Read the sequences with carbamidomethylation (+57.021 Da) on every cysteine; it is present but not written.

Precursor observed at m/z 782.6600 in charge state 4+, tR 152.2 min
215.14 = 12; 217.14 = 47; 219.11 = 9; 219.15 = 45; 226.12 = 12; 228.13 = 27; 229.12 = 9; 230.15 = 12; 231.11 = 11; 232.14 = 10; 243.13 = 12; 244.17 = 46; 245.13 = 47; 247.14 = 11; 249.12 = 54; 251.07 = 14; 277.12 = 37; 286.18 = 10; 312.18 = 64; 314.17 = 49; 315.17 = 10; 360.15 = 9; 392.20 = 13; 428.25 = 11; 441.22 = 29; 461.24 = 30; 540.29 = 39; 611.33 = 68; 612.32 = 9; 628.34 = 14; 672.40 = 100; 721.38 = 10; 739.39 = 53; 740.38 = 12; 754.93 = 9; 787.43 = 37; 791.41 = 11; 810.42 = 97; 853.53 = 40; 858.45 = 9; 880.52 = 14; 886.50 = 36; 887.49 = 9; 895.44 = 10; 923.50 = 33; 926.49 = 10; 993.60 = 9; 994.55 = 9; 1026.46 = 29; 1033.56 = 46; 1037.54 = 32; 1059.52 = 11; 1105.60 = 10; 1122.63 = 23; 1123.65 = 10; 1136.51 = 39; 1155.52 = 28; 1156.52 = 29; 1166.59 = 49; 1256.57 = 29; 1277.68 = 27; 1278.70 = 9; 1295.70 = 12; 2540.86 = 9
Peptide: ALEFVQTESQKDLEITKENLAQAVEHR picked at isotope +1 - probable, 90%
Modifications: none
Chemical formula: C135H220N38O47
Monoisotopic mass: 3125.5993 Da
Matched intensity: 35%
Bond coverage: 11 of 26
Taxon: Homo sapiens
Neutral mass: 3126.611 Da (M+1 peak)
Residues the ladder does not order: A1-E3, V5-K17, H26-R27
Ion assignments:
- 312.18: y2
- 441.22: y3
- 540.29: y4
- 611.33: y5
- 739.39: y6
- 810.42: y7
- 923.50: y8
- 1037.54: y9
- 1166.59: y10
- 314.17: b3
- 461.24: b4
- 721.38: y6-H2O
- 1277.68: y11-NH3
- 286.18: a3

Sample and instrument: The sample was sourced from Homo sapiens. Experimental condition: material: colon mucosa biopsy (sigmoid); clinical group: ulcerative colitis (non-inflamed tissue); method: nanoLC C18, Q Exactive Plus, positive DDA, label-free. Protease used: trypsin. For these spectra the fragmentation method was HCD.